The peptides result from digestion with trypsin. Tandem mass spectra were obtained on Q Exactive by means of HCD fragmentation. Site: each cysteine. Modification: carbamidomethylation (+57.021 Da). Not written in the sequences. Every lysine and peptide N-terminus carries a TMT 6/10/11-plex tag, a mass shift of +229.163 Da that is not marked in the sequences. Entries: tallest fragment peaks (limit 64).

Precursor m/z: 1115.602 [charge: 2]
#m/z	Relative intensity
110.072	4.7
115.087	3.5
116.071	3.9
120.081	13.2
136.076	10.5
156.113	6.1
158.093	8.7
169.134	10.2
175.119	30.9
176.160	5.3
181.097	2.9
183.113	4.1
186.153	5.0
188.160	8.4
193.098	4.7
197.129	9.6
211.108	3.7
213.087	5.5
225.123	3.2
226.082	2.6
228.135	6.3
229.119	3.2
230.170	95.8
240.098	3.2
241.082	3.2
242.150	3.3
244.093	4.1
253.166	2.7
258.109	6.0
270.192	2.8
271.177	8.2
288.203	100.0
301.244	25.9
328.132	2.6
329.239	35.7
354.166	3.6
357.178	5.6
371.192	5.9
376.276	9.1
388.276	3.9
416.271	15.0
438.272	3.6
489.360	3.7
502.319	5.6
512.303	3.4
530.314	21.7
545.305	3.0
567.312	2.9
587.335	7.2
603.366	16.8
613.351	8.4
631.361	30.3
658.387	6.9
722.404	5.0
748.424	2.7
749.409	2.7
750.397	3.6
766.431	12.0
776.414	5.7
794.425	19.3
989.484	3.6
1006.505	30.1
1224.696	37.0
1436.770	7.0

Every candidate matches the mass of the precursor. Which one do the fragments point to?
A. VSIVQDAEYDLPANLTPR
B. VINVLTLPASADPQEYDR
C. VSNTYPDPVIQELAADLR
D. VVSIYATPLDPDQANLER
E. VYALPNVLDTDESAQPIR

VSNTYPDPVIQELAADLR, candidate C. The matched b and y ions number 3 for A, 2 for B, 12 for C, 2 for D and 3 for E.

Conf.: confident
Labelled peaks: {"y1": 175.119, "y2": 288.203, "y5": 545.305, "y6": 658.387, "y11": 1224.696, "y13": 1436.770, "b1": 329.239, "b2": 416.271, "b3": 530.314, "b4": 631.361, "b5": 794.425, "b7": 1006.505, "y1-NH3": 158.093, "y2-H2O": 270.192, "y2-NH3": 271.177, "b3-H2O": 512.303, "b4-H2O": 613.351, "b5-H2O": 776.414, "b7-NH3": 989.484, "a1": 301.244, "a2": 388.276, "a3": 502.319, "a4": 603.366, "a5": 766.431, "int PV-CO": 169.134, "int PV": 197.129, "int PD": 213.087, "int DL": 229.119, "int QE-H2O": 240.098, "int IQ": 242.150, "int QE": 258.109, "int IQE": 371.192, "int PVIQ": 438.272, "int PVIQE": 567.312, "Y immonium": 136.076, "tag ion": 230.170}